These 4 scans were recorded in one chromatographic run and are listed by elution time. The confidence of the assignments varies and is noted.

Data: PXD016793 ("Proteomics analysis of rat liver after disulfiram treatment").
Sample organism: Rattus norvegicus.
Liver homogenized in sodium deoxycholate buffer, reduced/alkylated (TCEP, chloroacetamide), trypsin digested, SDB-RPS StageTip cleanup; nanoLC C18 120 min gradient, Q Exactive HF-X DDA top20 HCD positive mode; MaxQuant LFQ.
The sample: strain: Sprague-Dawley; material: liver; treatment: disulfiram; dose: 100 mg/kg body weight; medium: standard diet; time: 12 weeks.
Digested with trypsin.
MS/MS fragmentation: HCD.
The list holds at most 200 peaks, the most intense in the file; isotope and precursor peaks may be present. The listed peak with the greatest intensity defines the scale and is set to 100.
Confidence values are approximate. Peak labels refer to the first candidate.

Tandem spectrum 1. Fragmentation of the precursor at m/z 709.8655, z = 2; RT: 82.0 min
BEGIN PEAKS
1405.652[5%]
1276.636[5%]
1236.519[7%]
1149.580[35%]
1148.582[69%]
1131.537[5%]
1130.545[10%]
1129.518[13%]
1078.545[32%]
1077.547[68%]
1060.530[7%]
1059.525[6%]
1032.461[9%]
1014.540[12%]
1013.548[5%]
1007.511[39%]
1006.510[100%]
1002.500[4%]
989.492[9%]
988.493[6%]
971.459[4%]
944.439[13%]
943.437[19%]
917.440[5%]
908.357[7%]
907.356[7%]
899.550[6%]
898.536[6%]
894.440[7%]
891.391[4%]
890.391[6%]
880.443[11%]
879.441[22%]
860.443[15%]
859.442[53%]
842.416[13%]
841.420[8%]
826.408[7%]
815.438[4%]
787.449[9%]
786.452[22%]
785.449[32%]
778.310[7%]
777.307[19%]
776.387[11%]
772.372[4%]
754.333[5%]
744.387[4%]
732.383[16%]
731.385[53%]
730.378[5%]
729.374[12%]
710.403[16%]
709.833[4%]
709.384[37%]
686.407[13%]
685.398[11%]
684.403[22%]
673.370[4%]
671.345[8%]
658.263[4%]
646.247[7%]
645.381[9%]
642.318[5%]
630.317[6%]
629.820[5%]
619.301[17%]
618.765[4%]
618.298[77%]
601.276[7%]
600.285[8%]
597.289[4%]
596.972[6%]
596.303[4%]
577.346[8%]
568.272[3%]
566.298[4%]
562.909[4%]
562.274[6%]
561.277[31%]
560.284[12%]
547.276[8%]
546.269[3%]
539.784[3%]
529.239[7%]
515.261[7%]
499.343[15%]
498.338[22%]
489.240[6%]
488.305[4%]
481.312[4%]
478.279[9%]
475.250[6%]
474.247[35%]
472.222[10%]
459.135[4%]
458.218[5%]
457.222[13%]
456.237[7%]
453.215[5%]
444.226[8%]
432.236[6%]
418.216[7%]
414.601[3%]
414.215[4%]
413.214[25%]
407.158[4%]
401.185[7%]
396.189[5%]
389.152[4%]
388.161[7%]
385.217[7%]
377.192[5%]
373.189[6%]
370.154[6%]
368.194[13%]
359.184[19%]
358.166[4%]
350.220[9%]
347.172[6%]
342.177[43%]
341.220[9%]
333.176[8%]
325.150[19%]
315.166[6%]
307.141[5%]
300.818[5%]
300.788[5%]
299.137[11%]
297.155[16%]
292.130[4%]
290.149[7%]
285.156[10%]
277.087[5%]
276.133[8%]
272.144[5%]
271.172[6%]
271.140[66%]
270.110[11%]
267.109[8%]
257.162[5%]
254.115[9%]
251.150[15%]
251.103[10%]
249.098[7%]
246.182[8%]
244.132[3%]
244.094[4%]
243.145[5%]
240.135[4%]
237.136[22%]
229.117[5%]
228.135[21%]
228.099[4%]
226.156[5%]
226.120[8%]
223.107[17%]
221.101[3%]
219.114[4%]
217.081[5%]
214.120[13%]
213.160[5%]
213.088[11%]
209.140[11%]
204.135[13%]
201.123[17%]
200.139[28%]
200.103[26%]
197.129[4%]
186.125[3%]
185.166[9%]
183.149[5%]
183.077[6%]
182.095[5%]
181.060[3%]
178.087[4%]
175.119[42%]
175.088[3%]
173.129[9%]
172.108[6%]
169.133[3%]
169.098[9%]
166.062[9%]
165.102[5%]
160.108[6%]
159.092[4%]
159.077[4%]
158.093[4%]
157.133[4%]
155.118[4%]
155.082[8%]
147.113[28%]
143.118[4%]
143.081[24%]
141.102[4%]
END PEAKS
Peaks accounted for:
* 175.12 = y1 +R
* 377.19 = y2 +W[Oxidation]
* 474.25 = y3 +P
* 561.28 = y4 +S
* 618.30 = y5 +G
* 731.39 = y6 +L
* 859.44 = y7 +Q
* 1006.51 = y8 +F
* 1077.55 = y9 +A
* 1148.58 = y10 +A
* 1276.64 = y11 +Q
* 143.08 = b2 +AA
* 271.14 = b3 +Q
* 342.18 = b4 +A
* 413.21 = b5 +A
* 560.28 = b6 +F
* 158.09 = y1-NH3
* 359.18 = y2-H2O
* 456.24 = y3-H2O
* 457.22 = y3-NH3
* 600.29 = y5-H2O
* 601.28 = y5-NH3
* 842.42 = y7-NH3
* 988.49 = y8-H2O
* 989.49 = y8-NH3
* 1060.53 = y9-NH3
* 629.82 = y11-H2O^2+
* 630.32 = y11-NH3^2+
* 254.12 = b3-NH3
* 325.15 = b4-NH3
* 396.19 = b5-NH3
* 841.42 = b9-NH3
* 243.15 = a3
* 385.22 = a5
* 172.11 = int(AQ-CO)
* 200.10 = int(AQ)
* 219.11 = int(AF)
* 276.13 = int(FQ)
* 290.15 = int(AAF)
* 347.17 = int(AFQ)
* 159.09 = immonium W
* 272.14 = b3 isotope
* 414.22 = b5 isotope
* 475.25 = y3 isotope
* 619.30 = y5 isotope
* 732.38 = y6 isotope
* 860.44 = y7 isotope
* 1007.51 = y8 isotope
* 1078.55 = y9 isotope
* 1149.58 = y10 isotope
Proposed sequence: AAQAAFQLGSPW[Oxidation]R (55%); or AAQAAFQLGSP[Oxidation]WR (20%)
Localization is not certain.

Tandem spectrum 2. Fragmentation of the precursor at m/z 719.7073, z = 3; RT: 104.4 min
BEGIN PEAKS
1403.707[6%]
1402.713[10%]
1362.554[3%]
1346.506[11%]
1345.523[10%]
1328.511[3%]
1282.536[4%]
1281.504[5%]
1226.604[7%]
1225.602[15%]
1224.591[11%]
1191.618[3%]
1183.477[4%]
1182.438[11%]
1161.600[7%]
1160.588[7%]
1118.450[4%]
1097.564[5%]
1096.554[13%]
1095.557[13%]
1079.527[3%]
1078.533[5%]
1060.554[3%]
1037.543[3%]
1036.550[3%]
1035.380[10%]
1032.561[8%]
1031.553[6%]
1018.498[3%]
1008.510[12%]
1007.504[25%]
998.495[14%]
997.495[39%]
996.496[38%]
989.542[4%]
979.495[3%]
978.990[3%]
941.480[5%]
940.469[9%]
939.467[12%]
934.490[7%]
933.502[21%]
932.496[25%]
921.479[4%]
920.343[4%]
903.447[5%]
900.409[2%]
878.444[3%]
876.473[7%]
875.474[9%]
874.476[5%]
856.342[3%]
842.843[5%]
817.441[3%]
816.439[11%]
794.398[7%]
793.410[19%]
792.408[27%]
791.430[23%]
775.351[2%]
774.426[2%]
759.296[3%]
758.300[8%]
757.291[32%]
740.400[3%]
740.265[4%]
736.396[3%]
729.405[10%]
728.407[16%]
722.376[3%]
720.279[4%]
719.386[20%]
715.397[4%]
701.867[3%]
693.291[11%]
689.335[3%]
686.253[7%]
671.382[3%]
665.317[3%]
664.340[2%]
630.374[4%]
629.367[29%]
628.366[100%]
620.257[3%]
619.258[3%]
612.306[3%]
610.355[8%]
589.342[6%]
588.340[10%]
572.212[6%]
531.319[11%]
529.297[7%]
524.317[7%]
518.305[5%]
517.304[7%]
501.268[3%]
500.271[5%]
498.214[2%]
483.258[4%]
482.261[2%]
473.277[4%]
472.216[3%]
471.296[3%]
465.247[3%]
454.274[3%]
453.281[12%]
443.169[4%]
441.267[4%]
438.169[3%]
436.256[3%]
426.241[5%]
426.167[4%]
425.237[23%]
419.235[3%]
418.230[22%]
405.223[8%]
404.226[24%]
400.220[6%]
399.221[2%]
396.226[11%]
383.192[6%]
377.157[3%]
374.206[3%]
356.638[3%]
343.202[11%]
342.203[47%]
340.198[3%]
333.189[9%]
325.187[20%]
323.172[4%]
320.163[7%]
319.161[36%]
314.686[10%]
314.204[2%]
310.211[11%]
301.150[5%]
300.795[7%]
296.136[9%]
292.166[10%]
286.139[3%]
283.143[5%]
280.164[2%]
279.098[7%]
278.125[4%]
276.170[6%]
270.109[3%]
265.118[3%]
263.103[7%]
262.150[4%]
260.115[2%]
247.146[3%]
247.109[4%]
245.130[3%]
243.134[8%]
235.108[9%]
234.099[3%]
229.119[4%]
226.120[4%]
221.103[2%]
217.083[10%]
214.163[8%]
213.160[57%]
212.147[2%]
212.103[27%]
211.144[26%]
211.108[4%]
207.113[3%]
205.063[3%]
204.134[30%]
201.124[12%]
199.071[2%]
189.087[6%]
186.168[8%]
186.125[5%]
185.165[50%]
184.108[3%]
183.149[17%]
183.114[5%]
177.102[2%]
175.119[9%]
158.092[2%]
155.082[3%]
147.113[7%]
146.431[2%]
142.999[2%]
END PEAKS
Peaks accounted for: none
Proposed sequence: none found

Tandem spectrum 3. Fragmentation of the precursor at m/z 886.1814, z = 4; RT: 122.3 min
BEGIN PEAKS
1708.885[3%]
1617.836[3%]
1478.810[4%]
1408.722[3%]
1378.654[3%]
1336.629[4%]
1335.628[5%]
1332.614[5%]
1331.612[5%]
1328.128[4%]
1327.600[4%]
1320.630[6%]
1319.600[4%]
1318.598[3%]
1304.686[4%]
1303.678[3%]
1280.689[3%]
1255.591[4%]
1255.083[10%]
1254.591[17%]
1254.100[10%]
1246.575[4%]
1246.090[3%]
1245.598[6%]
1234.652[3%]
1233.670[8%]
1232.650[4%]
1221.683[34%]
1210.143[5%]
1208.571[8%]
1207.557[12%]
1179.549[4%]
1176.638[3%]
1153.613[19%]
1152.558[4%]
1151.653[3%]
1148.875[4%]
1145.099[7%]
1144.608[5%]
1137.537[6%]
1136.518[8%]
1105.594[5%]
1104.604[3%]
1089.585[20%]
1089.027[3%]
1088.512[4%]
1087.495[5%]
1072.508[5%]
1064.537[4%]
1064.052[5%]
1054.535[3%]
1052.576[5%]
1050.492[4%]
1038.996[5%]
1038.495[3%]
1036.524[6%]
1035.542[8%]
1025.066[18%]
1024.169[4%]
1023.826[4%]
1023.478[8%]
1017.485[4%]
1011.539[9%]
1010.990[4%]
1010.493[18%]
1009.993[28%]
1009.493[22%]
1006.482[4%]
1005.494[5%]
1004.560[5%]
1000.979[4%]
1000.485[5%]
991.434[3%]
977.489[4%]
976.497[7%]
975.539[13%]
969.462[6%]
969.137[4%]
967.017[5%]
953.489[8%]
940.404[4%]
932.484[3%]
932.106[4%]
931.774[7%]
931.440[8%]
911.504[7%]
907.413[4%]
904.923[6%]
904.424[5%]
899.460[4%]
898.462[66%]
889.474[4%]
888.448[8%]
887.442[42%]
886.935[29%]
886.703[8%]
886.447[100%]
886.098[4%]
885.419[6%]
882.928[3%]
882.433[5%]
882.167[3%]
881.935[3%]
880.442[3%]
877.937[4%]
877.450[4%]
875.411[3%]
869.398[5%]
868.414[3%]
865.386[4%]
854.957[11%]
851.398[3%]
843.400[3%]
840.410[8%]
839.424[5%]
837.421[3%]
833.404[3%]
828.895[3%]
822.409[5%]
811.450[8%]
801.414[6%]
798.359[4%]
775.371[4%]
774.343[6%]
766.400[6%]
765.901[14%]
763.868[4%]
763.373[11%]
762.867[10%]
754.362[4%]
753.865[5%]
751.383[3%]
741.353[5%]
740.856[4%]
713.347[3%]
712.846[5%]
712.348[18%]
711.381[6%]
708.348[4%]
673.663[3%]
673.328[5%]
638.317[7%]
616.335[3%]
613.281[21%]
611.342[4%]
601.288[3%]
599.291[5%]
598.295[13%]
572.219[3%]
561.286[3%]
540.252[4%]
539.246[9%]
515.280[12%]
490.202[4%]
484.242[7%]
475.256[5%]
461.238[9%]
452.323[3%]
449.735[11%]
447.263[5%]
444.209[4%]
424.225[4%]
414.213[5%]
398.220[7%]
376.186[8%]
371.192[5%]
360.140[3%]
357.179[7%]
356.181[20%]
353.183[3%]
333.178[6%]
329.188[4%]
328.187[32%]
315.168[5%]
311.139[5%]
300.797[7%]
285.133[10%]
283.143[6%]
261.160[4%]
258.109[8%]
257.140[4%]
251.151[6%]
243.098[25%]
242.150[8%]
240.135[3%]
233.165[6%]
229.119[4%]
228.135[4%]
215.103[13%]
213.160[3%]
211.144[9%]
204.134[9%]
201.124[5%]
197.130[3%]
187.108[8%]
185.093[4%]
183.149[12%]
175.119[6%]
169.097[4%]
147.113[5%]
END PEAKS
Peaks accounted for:
* 147.11 = y1 +K
* 204.13 = y2 +G
* 333.18 = y3 +E
* 461.24 = y4 +Q
* 598.30 = y5 +H
* 711.38 = y6 +L
* 839.42 = y7 +Q
* 976.50 = y8 +H
* 1136.52 = y9 +C[Carbamidomethyl]
* 1207.56 = y10 +A
* 1335.63 = y11 +Q
* 775.37 = y13^2+ +TL
* 904.42 = y15^2+ +EE
* 1009.49 = y17^2+ +PI
* 673.33 = y17^3+
* 1088.51 = y19^2+ +GT
* 1254.10 = y22^2+ +PD[Dehydrated]H
* 215.10 = b2 +VD
* 328.19 = b3 +L
* 475.26 = b4 +F
* 638.32 = b5 +Y
* 1035.54 = b8 +LHF
* 712.35 = b12^2+
* 762.87 = b13^2+ +T
* 315.17 = y3-H2O
* 444.21 = y4-NH3
* 822.41 = y7-NH3
* 1318.60 = y11-NH3
* 1000.49 = y17-H2O^2+
* 1245.60 = y22-NH3^2+
* 753.87 = b13-H2O^2+
* 1038.50 = b18-H2O^2+
* 187.11 = a2
* 447.26 = a4
* 881.94 = parent-NH3^4+
* 360.14 = int(EET)
* 376.19 = int(DLF)
* 398.22 = int(LHF)
* 414.21 = int(YLH)
* 424.23 = int(LFY)
* 490.20 = int(PD[Dehydrated]HGT)
* 561.29 = int(FYLH)
* 329.19 = b3 isotope
* 673.66 = y17^3+ isotope
* 712.85 = b12^2+ isotope
* 713.35 = b12^2+ 2nd isotope
* 754.36 = b13-H2O^2+ isotope
* 763.37 = b13^2+ isotope
* 763.87 = b13^2+ 2nd isotope
* 904.92 = y15^2+ isotope
* 1000.98 = y17-H2O^2+ isotope
* 1009.99 = y17^2+ isotope
* 1010.49 = y17^2+ 2nd isotope
* 1010.99 = y17^2+ 3rd isotope
* 1039.00 = b18-H2O^2+ isotope
* 1246.09 = y22-NH3^2+ isotope
* 1254.59 = y22^2+ isotope
* 1255.08 = y22^2+ 2nd isotope
* 1255.59 = y22^2+ 3rd isotope
* 1319.60 = y11-NH3 isotope
* 1336.63 = y11 isotope
Proposed sequence: VDLFYLHFPD[Dehydrated]HGTPIEETLQAC[Carbamidomethyl]HQLHQEGK (80%); or VDLFYLHFPDHGT[Dehydrated]PIEETLQAC[Carbamidomethyl]HQLHQEGK (5%)
Localization is not certain.

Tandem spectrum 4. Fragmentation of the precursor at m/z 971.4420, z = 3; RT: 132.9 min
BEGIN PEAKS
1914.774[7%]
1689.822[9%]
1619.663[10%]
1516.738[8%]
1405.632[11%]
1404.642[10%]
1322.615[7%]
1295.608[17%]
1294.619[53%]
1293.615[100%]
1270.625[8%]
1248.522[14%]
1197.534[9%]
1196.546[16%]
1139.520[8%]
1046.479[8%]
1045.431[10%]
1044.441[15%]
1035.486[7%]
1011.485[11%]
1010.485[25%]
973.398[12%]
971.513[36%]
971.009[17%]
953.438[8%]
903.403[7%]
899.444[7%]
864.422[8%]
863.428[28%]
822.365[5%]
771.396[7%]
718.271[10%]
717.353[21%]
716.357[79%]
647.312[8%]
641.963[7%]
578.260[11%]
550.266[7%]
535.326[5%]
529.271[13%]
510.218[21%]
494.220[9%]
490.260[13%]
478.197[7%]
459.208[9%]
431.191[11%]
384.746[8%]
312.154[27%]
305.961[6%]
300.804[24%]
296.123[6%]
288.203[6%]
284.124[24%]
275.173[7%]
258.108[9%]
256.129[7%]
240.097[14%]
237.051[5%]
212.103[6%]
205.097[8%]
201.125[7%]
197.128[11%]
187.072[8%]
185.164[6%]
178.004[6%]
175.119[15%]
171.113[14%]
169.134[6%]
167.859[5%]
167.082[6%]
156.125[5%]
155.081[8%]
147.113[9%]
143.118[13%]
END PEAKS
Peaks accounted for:
* 147.11 = y1 +K
* 275.17 = y2 +Q
* 490.26 = y5 +SGA
* 716.36 = y7 +PE
* 863.43 = y8 +F
* 1010.49 = y9 +F
* 1139.52 = y10 +E
* 1196.55 = y11 +G
* 1293.62 = y12 +P
* 647.31 = y12^2+
* 212.10 = b2 +NP
* 718.27 = b6
* 973.40 = b9 +PAS
* 1044.44 = b10 +A
* 1248.52 = b12 +FG
* 1404.64 = y13-NH3
* 143.12 = int(GL-CO)
* 155.08 = int(PG)
* 171.11 = int(GL)
* 187.07 = int(GE)
* 205.10 = int(FG)
* 240.10 = int(EQ-H2O)
* 256.13 = int(PAS)
* 258.11 = int(EQ)
* 284.12 = int(PGE)
* 431.19 = int(PGEF)
* 578.26 = int(PGEFF)
* 1011.49 = y9 isotope
* 1294.62 = y12 isotope
Proposed sequence: NPYNDNPASAFGLEQPGEFFPESGAQK as its M+1 isotope (90%); or NPYNDNPASAFGLEQ[Deamidated]PGEFFPESGAQK (10%)
The extra dalton could be deamidation or an isotope peak.